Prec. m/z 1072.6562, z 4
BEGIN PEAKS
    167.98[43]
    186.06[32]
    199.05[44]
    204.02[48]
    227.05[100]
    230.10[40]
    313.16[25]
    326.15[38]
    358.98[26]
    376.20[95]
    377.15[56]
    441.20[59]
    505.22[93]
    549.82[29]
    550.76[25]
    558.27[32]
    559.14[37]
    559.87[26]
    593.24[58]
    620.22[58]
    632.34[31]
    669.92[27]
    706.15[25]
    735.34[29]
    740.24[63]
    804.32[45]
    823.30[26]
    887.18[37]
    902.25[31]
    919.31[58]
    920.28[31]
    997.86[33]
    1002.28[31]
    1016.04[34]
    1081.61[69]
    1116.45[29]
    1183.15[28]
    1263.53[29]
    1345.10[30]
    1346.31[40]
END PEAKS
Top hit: unknown

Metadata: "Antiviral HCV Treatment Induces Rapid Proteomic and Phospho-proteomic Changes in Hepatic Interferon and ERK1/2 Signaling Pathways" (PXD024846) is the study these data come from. The sample under study is from Homo sapiens. Recorded for this sample: material: liver biopsy; clinical group: chronic hepatitis C virus infection; treatment: before and after direct-acting antiviral therapy mixed in TMT plex. Instrument: Orbitrap Fusion. Fragment tolerance: 0.5 m/z.